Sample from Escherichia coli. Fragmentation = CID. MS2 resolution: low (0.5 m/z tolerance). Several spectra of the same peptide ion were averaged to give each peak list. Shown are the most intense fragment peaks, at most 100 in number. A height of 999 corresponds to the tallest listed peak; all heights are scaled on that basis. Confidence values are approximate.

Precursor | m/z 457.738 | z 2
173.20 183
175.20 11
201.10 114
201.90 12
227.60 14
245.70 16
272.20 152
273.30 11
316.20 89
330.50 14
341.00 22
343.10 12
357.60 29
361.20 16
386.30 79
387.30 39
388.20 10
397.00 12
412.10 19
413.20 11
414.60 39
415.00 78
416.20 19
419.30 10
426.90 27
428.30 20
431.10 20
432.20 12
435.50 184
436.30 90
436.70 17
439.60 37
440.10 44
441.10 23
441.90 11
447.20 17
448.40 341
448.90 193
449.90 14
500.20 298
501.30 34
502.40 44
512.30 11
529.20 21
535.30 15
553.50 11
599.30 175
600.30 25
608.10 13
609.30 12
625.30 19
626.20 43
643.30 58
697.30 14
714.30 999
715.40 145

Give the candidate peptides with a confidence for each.
SLDVNNPR (very high)

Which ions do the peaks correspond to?
173.20 a2 | 201.10 b2 | 272.20 y2 | 316.20 b3 | 357.60 y6++ | 386.30 y3 | 448.40 parent-H2O++ | 500.20 y4 | 529.20 b5 | 599.30 y5 | 600.30 y5 13C | 626.20 b6-NH3 | 643.30 b6 | 714.30 y6 | 715.40 y6 13C

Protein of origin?
Citrate synthase (gltA, P0ABH7), residues 149 to 156.

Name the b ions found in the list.
b2, b3, b5 and b6.